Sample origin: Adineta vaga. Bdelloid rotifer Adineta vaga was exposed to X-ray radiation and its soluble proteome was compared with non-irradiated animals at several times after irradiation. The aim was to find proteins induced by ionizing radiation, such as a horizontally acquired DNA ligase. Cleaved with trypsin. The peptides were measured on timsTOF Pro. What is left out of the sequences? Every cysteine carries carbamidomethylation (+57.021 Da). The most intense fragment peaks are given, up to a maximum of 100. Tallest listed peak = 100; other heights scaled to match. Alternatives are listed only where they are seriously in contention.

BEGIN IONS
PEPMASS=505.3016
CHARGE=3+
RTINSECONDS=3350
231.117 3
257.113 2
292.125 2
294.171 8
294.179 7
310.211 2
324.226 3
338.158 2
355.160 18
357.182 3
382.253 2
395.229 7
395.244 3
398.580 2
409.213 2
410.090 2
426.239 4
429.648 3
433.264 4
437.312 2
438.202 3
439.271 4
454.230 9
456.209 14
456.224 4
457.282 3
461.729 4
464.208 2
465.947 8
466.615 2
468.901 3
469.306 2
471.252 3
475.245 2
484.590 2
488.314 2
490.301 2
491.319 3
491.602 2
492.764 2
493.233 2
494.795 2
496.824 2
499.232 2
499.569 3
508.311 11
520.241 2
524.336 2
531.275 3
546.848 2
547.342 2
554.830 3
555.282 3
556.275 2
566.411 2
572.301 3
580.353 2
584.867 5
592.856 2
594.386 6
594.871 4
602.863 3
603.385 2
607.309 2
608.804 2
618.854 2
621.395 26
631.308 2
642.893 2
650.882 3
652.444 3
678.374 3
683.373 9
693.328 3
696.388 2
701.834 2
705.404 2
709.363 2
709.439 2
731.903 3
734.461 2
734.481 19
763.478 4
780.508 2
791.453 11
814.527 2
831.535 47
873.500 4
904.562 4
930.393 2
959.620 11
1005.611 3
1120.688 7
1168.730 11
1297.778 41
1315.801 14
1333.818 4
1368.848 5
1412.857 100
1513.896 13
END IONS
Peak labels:
  294.179 y2
  395.229 y3
  508.311 y4
  621.395 y5
  734.481 y6
  831.535 y7
  959.620 y8
  1315.801 y11
  439.271 y11+++
  1412.857 y12
  456.209 b4
  555.282 b5
  683.373 b6
  490.301 y4-H2O
  603.385 y5-H2O
  1297.778 y11-H2O
  438.202 b4-H2O
  494.795 b9-H2O++
  1513.896 p
  324.226 internal PLL
  355.160 internal PQE
  437.312 internal PLLL
  454.230 internal PQEV
Top hit: TPQEVKPLLLTFK [highly likely]
Modifications: none
Precursor mass error: -5.7 ppm
Share of listed intensity explained: 61%
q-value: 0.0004
Neutral mass: 1512.883 Da
Residues the ladder does not order: Q3-E4, F12-K13